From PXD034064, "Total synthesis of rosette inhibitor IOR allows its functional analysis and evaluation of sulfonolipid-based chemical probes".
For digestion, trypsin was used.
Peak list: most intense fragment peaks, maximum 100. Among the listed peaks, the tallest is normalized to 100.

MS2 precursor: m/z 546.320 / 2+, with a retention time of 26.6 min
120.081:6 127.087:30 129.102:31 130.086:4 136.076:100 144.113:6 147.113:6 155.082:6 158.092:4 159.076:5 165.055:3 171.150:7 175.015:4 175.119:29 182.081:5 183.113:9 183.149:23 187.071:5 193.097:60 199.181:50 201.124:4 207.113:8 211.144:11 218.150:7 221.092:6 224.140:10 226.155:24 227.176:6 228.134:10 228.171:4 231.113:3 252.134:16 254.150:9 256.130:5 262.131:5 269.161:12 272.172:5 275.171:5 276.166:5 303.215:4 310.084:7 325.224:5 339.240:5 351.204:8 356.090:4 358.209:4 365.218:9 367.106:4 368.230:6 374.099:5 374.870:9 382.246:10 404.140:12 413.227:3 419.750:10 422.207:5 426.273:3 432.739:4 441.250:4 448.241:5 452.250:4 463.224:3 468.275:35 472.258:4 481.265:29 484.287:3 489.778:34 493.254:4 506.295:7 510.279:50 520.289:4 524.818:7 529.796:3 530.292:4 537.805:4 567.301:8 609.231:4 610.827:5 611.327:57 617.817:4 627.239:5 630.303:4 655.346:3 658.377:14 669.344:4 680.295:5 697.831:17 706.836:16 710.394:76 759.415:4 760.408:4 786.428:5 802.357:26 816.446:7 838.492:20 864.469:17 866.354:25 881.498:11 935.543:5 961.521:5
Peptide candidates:
#1 LPK[+43.0058]VTPHTR (fair, 75%)
#2 [+43.0058]-LPKVTPHTR (speculative, 10%)
Too few site-determining ions to place the modification firmly.
Species: Salpingoeca rosetta
Peak labels (best match): 175.119 y1 +R | 276.166 y2 +T | 413.227 y3 +H | 510.279 y4 +P | 611.327 y5 +T | 710.394 y6 +V | 881.498 y7 +K[+43.0058] | 441.250 y7^2 | 489.778 y8^2 +P | 211.144 b2 +LP | 382.246 b3 +K[+43.0058] | 158.092 y1-NH3 | 493.254 y4-NH3 | 864.469 y7-NH3 | 432.739 y7-NH3^2 | 961.521 y8-NH3 | 481.265 y8-NH3^2 | 365.218 b3-NH3 | 183.149 a2 | 537.805 p-NH3^2 | 368.230 internal PK[+43.0058]V